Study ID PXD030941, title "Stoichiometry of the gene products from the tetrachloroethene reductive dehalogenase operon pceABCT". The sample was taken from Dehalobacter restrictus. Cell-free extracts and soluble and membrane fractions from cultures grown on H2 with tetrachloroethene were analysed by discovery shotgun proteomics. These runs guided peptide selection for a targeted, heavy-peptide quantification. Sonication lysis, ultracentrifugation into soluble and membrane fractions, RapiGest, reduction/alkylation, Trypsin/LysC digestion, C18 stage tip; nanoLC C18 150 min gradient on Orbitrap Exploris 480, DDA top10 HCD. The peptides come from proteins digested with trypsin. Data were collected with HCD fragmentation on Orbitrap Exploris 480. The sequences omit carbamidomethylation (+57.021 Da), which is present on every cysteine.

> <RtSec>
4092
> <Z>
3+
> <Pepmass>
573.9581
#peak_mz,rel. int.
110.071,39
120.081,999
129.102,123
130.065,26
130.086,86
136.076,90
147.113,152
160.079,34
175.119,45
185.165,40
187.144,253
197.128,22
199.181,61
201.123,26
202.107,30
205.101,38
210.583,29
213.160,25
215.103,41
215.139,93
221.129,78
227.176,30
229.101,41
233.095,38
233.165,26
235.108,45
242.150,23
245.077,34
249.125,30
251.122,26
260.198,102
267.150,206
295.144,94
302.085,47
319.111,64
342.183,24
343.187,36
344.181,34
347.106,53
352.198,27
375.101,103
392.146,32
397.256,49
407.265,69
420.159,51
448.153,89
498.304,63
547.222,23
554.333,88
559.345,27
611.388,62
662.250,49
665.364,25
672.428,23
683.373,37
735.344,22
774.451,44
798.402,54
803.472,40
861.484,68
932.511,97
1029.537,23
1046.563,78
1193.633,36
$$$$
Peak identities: {"y1 +K": 147.113, "y2 +L": 260.198, "y3 +H": 397.256, "y4 +T": 498.304, "y5 +L": 611.388, "y6 +Y": 774.451, "y7 +S": 861.484, "y9 +GQ": 1046.563, "y10 +F": 1193.633, "b2 +FF": 295.144, "y1-H2O": 129.102, "y1-NH3": 130.086, "y9-NH3": 1029.537, "a2": 267.150, "internal-MT-CO": 205.101, "internal-TF-CO": 221.129, "internal-MT": 233.095, "internal-TF": 249.125, "internal-LTH": 352.198, "imm(H)": 110.071, "imm(F)": 120.081, "imm(Y)": 136.076}
Leading candidate: FFMTFGQSYLTHLK, very strong, 99%
Mods: none | Formula: C83H118N18O20S | Error: +2.0 ppm | Matched intensity: 55% | Backbone bonds with an ion: 10 of 13 | Taxon: Dehalobacter restrictus | Precursor neutral mass: 1718.852 Da | Stretches of unproven order: M3-T4, G6-Q7
Probably mixed in: TLEMLAEVIK, 2+, precursor 573.83. Ions: b2 215.139, b3 344.181, y5 559.345, y6 672.428, y7 803.472, y8 932.511